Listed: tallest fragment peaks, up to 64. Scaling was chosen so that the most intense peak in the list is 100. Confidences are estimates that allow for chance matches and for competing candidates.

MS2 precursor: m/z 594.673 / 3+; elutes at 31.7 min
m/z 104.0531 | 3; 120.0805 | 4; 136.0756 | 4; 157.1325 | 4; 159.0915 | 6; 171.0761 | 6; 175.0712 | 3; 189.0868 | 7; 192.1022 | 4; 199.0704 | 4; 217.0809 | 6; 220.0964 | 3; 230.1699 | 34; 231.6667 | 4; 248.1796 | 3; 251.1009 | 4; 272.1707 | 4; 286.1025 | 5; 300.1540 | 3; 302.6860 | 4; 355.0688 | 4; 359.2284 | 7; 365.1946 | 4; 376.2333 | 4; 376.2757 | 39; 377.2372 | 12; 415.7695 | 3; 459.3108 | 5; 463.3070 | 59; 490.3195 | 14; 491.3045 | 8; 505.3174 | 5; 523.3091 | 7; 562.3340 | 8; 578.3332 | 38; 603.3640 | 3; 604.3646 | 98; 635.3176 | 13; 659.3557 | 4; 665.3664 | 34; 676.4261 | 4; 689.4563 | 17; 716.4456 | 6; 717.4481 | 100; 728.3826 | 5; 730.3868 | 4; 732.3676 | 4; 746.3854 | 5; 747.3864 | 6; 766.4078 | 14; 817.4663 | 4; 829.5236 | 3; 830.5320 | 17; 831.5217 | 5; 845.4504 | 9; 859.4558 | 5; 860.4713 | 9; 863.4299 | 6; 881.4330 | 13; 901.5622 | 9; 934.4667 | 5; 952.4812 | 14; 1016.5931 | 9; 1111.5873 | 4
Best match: (+229.16)-FINLLADTSDSK(+229.16)
Posterior probability: 0.99
Also possible: none
Calculated monoisotopic mass: 1780.9977 Da
Matched intensity: 74%
Bond coverage: 11 of 11
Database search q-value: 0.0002
Measured neutral mass: 1780.997 Da
Explained peaks: 717.4481 (b4+), 604.3646 (b3+), 463.3070 (y2+), 376.2757 (y1+), 578.3332 (y3+), 665.3664 (y4+), 230.1699 (tag ion), 830.5320 (b5+), 689.4563 (a4+), 490.3195 (b2+), 766.4078 (y5+), 952.4812 (y7+), 881.4330 (y6+), 377.2372 (b1+), 901.5622 (b6+), 1016.5931 (b7+), 189.0868 (internal TS), 217.0809 (internal DT), 863.4299 (y6-H2O+), 171.0761 (internal TS-H2O), 934.4667 (y7-H2O+), 199.0704 (internal DT-H2O), 120.0805 (F immonium), 300.1540 (internal LAD)

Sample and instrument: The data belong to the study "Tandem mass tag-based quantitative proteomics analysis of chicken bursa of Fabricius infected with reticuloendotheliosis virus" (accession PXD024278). Source organism: Gallus gallus. Sample conditions: strain: specific-pathogen-free chicken; material: bursa of Fabricius; fraction: 5. Protein digestion was performed with trypsin. Fragmentation was carried out by HCD, with Q Exactive Plus as the instrument.